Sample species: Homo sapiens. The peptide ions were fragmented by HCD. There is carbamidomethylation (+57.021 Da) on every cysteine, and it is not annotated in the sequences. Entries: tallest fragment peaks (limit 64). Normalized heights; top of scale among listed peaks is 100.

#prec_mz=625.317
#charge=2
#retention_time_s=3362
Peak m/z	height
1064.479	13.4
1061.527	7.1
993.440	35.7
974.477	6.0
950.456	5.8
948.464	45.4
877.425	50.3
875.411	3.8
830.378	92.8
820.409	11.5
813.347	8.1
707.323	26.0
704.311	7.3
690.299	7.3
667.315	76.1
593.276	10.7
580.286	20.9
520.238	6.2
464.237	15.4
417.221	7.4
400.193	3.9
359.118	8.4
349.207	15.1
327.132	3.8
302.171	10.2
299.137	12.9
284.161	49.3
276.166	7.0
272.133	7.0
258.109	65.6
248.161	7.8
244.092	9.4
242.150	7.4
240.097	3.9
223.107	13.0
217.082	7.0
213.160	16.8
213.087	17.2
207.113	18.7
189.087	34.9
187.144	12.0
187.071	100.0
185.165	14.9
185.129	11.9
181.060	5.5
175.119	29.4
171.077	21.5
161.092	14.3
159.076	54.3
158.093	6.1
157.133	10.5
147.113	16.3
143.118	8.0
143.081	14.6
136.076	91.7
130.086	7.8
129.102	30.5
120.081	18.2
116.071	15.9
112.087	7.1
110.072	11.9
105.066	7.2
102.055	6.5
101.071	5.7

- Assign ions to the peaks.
  877.425 y8
284.161 b3-H2O
948.464 y9
189.087 b2
129.102 y1-H2O
707.323 y6
171.077 b2-H2O
147.113 y1
464.237 y4
349.207 y3
161.092 a2
820.409 y7
593.276 y5
302.171 b3
359.118 NED internal
130.086 y1-NH3
248.161 y2
242.150 IAG internal
690.299 y6-NH3
102.055 Imm-E

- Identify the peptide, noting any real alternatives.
  1) STIAGINEDTTK - near certain, 99%
Probably mixed in: DAAYYSYQNR (2+, m/z 625.78): y1 175.119, b2 187.071, b3 258.109, y3 417.221, y4 580.286, y5 667.315, y6 830.378, y7 993.440, y8 1064.479